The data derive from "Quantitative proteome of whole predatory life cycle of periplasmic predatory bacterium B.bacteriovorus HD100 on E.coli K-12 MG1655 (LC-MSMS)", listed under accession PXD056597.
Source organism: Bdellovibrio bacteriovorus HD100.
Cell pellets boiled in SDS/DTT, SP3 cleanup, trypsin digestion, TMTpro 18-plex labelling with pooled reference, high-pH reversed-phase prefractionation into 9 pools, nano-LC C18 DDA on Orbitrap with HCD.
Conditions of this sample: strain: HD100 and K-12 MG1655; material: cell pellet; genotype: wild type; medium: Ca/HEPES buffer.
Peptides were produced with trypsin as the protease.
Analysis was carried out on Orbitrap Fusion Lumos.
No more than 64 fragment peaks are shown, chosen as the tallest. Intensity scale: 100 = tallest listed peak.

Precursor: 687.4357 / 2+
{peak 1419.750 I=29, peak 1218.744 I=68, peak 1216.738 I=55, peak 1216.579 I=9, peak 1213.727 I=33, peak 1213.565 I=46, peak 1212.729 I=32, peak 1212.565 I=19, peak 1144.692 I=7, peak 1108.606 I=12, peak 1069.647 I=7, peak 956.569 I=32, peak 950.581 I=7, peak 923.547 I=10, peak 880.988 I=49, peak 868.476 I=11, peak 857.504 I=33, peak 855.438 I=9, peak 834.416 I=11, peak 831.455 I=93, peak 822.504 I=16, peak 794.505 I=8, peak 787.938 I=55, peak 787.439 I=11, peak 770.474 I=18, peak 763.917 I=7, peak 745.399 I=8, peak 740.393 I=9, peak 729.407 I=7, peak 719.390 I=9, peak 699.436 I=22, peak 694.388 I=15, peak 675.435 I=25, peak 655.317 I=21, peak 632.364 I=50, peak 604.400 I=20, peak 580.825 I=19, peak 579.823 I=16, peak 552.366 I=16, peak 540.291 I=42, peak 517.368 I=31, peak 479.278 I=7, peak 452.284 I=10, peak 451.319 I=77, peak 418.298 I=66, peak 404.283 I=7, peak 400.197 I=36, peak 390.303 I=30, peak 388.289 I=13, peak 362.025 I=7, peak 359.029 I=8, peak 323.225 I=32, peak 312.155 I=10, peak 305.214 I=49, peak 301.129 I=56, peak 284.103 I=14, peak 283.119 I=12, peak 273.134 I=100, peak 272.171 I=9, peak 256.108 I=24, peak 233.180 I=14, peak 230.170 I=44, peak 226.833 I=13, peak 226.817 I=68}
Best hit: (+304.21)-IVSAFTK(+304.21)
Reliability: near certain, 99%
Modified residues: a TMTpro tag on the N-terminus and a TMTpro tag on K7
Precursor mass error: -0.5 ppm
Intensity explained: 27%
Source protein: Uncharacterized protein (Bd1904, Q6MLV0)
Protein positions: 117-123
Measured neutral mass: 1372.857 Da
Order not shown by the fragments: none
Explained peaks:
{peak 1419.750 I=29 <?>, peak 1218.744 I=68 <?>, peak 1216.738 I=55 <?>, peak 1216.579 I=9 <?>, peak 1213.727 I=33 <?>, peak 1213.565 I=46 <?>, peak 1212.729 I=32 <?>, peak 1212.565 I=19 <?>, peak 1144.692 I=7 <?>, peak 1108.606 I=12 <?>, peak 1069.647 I=7 <?>, peak 956.569 I=32 <y6>, peak 950.581 I=7 <?>, peak 923.547 I=10 <b6>, peak 880.988 I=49 <?>, peak 868.476 I=11 <?>, peak 857.504 I=33 <y5>, peak 855.438 I=9 <?>, peak 834.416 I=11 <?>, peak 831.455 I=93 <?>, peak 822.504 I=16 <b5>, peak 794.505 I=8 <a5>, peak 787.938 I=55 <?>, peak 787.439 I=11 <?>, peak 770.474 I=18 <y4>, peak 763.917 I=7 <?>, peak 745.399 I=8 <?>, peak 740.393 I=9 <?>, peak 729.407 I=7 <?>, peak 719.390 I=9 <?>, peak 699.436 I=22 <y3>, peak 694.388 I=15 <?>, peak 675.435 I=25 <b4>, peak 655.317 I=21 <?>, peak 632.364 I=50 <?>, peak 604.400 I=20 <b3>, peak 580.825 I=19 <?>, peak 579.823 I=16 <?>, peak 552.366 I=16 <y2>, peak 540.291 I=42 <?>, peak 517.368 I=31 <b2>, peak 479.278 I=7 <?>, peak 452.284 I=10 <?>, peak 451.319 I=77 <y1>, peak 418.298 I=66 <b1>, peak 404.283 I=7 <?>, peak 400.197 I=36 <?>, peak 390.303 I=30 <a1>, peak 388.289 I=13 <?>, peak 362.025 I=7 <?>, peak 359.029 I=8 <?>, peak 323.225 I=32 <?>, peak 312.155 I=10 <?>, peak 305.214 I=49 <whole tag>, peak 301.129 I=56 <?>, peak 284.103 I=14 <?>, peak 283.119 I=12 <?>, peak 273.134 I=100 <?>, peak 272.171 I=9 <?>, peak 256.108 I=24 <?>, peak 233.180 I=14 <?>, peak 230.170 I=44 <?>, peak 226.833 I=13 <?>, peak 226.817 I=68 <?>}